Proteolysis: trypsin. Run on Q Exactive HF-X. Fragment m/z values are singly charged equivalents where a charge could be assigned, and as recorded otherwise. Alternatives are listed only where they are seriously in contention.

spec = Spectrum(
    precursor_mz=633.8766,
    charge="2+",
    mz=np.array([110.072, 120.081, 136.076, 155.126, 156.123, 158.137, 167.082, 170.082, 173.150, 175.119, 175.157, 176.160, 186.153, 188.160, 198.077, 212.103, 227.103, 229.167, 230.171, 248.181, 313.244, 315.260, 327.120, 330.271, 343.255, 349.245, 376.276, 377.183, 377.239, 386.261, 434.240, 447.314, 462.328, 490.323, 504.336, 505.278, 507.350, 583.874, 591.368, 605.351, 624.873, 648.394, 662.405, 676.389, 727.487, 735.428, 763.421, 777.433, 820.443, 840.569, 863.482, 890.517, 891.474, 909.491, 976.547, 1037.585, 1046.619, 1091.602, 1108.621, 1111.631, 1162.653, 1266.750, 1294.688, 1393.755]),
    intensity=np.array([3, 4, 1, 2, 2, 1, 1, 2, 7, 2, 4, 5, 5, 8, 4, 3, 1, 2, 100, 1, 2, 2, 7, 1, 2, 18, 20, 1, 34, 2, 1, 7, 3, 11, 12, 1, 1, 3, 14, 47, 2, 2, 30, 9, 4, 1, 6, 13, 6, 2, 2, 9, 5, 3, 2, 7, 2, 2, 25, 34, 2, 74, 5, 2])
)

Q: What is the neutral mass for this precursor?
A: The m/z less the proton mass (1.00728), all multiplied by 2, is 1265.739 Da.

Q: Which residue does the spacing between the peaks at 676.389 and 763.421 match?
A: Difference 87.032, in line with serine (S) (residue mass 87.032).

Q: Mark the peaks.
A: 376.28 y1, 447.31 y2, 504.34 y3, 591.37 y4, 662.41 y5, 777.43 y6, 890.52 y7, 377.24 b1, 490.32 b2, 605.35 b3, 676.39 b4, 763.42 b5, 820.44 b6, 891.47 b7, 349.25 a1, 462.33 a2, 648.39 a4, 735.43 a5, 863.48 a7, 624.87 p-H2O 2+, 1266.75 p, 120.08 immonium F, 230.17 cleaved tag

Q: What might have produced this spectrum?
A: [+229.1629]-FLDASGAK[+229.1629]
Match confidence: 0.99

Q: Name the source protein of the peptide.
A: eIF5-mimic protein 2 (BZW1, Q7L1Q6), residues 53 to 60.

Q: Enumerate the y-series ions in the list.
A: y1, y2, y3, y4, y5, y6 and y7.